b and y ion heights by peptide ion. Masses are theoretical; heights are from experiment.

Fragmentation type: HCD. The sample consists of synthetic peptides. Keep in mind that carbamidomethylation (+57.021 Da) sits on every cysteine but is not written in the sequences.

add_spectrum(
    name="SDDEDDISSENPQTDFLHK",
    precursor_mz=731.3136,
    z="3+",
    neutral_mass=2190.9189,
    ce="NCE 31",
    mass_to_charge=np.array([147.113,203.066,284.172,318.093,397.256,447.136,493.259,544.324,550.280,562.163,614.801,658.318,659.351,677.190,701.833,758.376,760.399,790.274,815.889,873.402,888.457,985.510,995.437,1099.553,1228.596,1315.628,1402.660]),
    intensity=np.array([12,44,22,40,9,5,52,18,8,9,3,4,16,12,14,5,31,4,3,8,12,100,4,25,9,10,25]),
    ann=["y1","b2","y2","b3","y3","b4","y8++","y4","y9++","b5","y10++","y11++","y5","b6","y12++","y13++","y6","b7","y14++","y15++","y7","y8","y17++","y9","y10","y11","y12"]
)

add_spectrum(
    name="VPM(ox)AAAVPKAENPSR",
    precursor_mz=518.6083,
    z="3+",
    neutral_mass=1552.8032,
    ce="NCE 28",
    mass_to_charge=np.array([197.128,359.204,449.741,473.247,499.275,534.793,557.275,570.312,602.289,605.831,656.344,673.326,679.348,727.875,801.421,898.474]),
    intensity=np.array([17,17,100,22,6,17,50,33,22,72,22,67,83,56,11,56]),
    ann=["b2","y3","y8++","y4","y9++","y10++","b6","y11++","y5","y12++","b7","y6","y13++","y14++","y7","y8"]
)

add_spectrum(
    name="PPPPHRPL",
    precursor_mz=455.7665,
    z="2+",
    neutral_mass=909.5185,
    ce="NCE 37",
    mass_to_charge=np.array([195.113,229.155,261.661,310.187,358.714,385.256,407.240,522.315,619.367,716.420,813.473]),
    intensity=np.array([19,7,16,50,65,8,13,22,100,95,30]),
    ann=["b2","y2","y4++","y5++","y6++","y3","y7++","y4","y5","y6","y7"]
)

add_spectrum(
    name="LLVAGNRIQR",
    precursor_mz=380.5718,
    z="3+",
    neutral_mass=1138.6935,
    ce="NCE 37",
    mass_to_charge=np.array([175.119,227.175,286.685,303.178,343.706,372.217,407.736,416.262,457.270,513.812,743.427,814.464]),
    intensity=np.array([69,25,3,17,3,15,60,25,100,27,2,5]),
    ann=["y1","b2","y4++","y2","y5++","y6++","y7++","y3","y8++","y9++","y6","y7"]
)

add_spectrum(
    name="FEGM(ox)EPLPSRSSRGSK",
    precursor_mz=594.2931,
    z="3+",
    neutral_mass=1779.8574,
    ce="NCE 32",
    mass_to_charge=np.array([147.113,277.118,334.140,432.736,481.175,481.262,537.804,586.331,650.852,724.370,752.880,817.402]),
    intensity=np.array([2,19,7,1,2,9,2,50,21,8,100,25]),
    ann=["y1","b2","b3","y8++","b4","y9++","y10++","y11++","y12++","y13++","y14++","y15++"]
)

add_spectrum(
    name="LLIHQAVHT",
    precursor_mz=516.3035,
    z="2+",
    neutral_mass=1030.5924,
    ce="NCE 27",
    mass_to_charge=np.array([120.066,227.175,257.124,340.259,346.677,356.193,403.219,427.230,456.774,459.761,477.318,555.289,605.377,676.414,692.347,775.482,805.432,912.541,918.516]),
    intensity=np.array([5,71,38,6,57,5,100,12,65,32,16,30,8,20,83,72,54,2,5]),
    ann=["y1","b2","y2","b3","y6++","y3","y7++","y4","b8++","y8++","b4","y5","b5","b6","y6","b7","y7","b8","y8"]
)

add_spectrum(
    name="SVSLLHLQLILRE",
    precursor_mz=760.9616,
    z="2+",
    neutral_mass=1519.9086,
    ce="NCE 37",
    mass_to_charge=np.array([148.060,187.108,274.140,304.162,387.224,417.246,500.308,511.311,530.330,567.853,624.395,637.367,643.414,667.911,687.435,750.451,771.472,878.509,884.556,991.594,1021.615,1134.699,1247.783,1334.815]),
    intensity=np.array([4,40,54,11,12,9,6,31,14,6,5,13,23,6,4,5,62,4,89,4,100,38,8,21]),
    ann=["y1","b2","b3","y2","b4","y3","b5","y8++","y4","y9++","y10++","b6","y5","y11++","b12++","b7","y6","b8","y7","b9","y8","y9","y10","y11"]
)

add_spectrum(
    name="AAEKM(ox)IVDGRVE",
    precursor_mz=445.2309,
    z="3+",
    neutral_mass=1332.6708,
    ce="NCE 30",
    mass_to_charge=np.array([143.081,148.060,247.129,272.124,274.131,400.219,460.251,531.784,547.254,575.278,631.824,660.339,674.347,787.431,934.466]),
    intensity=np.array([11,2,2,2,3,10,32,6,18,100,5,23,16,5,3]),
    ann=["b2","y1","y2","b3","b5++","b4","y4","y9++","b5","y5","y11++","b6","y6","y7","y8"]
)